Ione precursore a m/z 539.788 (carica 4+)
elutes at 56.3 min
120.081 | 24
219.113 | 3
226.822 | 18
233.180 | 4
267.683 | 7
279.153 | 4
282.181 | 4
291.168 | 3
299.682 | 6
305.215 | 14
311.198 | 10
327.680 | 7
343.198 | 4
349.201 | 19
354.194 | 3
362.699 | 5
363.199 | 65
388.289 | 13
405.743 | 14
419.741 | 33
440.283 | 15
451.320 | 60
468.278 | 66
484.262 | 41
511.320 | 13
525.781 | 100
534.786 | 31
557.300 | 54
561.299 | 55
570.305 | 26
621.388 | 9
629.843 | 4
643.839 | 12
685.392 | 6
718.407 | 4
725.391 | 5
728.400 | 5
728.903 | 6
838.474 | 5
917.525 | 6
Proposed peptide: (tmtpro)-DHPAIETAFANSM(ox)K(tmtpro) (confidence 0.99)
Cleavages seen: 11 of 13 | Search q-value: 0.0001 | Organism: Bdellovibrio bacteriovorus | Order not shown by the fragments: D1-H2, A10-N11
Assignments:
* 120.08 = immonium F
* 219.11 = int(AF)
* 267.68 = y2-CH4SO++
* 279.15 = b2++
* 282.18 = int(PAI)
* 291.17 = y2-NH3++
* 299.68 = y2++
* 305.22 = whole tag
* 311.20 = y3-CH4SO++
* 327.68 = b3++
* 343.20 = y3++
* 354.19 = b4-H2O++
* 363.20 = b4++
* 419.74 = b5++
* 451.32 = y1+
* 484.26 = b6++
* 525.78 = b7-H2O++
* 534.79 = b7++
* 557.30 = b2+
* 561.30 = b8-H2O++
* 570.31 = b8++
* 621.39 = y3-CH4SO+
* 643.84 = b9++
* 685.39 = y3+
* 725.39 = b4+
* 838.47 = b5+

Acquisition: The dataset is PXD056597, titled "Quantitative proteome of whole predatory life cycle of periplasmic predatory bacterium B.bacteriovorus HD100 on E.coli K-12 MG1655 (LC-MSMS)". The origin of the sample is Bdellovibrio bacteriovorus HD100. Sample details: strain: HD100 and K-12 MG1655; material: cell pellet; genotype: wild type; medium: Ca/HEPES buffer. Digested with trypsin. Which instrument? Orbitrap Fusion Lumos.